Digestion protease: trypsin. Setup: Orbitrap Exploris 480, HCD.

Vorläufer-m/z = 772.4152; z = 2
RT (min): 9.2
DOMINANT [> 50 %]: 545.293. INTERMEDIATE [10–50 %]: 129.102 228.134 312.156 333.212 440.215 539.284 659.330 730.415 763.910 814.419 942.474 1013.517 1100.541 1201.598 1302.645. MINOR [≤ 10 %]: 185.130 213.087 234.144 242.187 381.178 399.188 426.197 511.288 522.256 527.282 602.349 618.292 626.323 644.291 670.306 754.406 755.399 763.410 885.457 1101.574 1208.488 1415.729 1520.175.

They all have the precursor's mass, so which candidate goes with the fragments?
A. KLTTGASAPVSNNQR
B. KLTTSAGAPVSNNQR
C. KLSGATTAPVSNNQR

Answer: B, KLTTSAGAPVSNNQR. Tally of matched b and y ions: 10 for A, 12 for B and 7 for C.

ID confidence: 99%
Assignments: 618.292 y5; 814.419 y7; 885.457 y8; 942.474 y9; 1013.517 y10; 1100.541 y11; 1201.598 y12; 1302.645 y13; 1415.729 y14; 242.187 b2; 602.349 b6; 730.415 b8; 763.410 precursor-H2O^2+; 763.910 precursor-NH3^2+